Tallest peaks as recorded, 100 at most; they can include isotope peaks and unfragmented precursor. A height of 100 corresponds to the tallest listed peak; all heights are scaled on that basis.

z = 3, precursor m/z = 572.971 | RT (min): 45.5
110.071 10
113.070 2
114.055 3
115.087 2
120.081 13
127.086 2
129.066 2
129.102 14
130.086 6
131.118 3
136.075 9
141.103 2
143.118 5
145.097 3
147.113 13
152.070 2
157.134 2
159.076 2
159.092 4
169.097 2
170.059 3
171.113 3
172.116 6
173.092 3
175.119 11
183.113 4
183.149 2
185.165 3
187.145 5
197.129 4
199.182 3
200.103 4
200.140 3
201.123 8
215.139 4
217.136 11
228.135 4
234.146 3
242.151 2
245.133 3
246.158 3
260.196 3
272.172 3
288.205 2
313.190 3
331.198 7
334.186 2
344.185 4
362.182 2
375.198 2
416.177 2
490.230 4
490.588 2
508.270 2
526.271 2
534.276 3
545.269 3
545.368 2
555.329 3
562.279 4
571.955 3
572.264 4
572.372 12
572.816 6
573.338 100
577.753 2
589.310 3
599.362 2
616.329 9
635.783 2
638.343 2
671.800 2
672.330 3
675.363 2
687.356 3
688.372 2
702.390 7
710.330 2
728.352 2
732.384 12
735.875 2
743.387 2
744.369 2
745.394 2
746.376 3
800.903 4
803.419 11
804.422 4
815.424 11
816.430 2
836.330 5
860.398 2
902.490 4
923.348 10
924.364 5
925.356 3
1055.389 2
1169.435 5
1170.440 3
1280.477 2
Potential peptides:
#1 RSVMAAAQVAGLNC(cam)LR (prob. 99%)
Mods: carbamidomethylation on C14
Chemical formula: C70H125N25O21S2
Intensity explained: 15%
Bond coverage: 9 of 15
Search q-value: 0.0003
Measured neutral mass: 1715.891 Da
Residues the ladder does not order: R1-A6, N13-C14
Matched peaks: y(1) 175.119 | y(2) 288.205 | b(7)^2 344.185 | y(4) 562.279 | b(6) 616.329 | y(5) 675.363 | b(7) 687.356 | y(6) 732.384 | y(7) 803.419 | y(7) M+1 804.422 | b(8) 815.424 | b(8) M+1 816.430 | y(8) 902.490

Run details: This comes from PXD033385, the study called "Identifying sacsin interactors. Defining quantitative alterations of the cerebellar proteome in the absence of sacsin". Species in the dataset: Homo sapiens and Mus musculus. Cleavage enzyme: trypsin. Fragmentation used: HCD.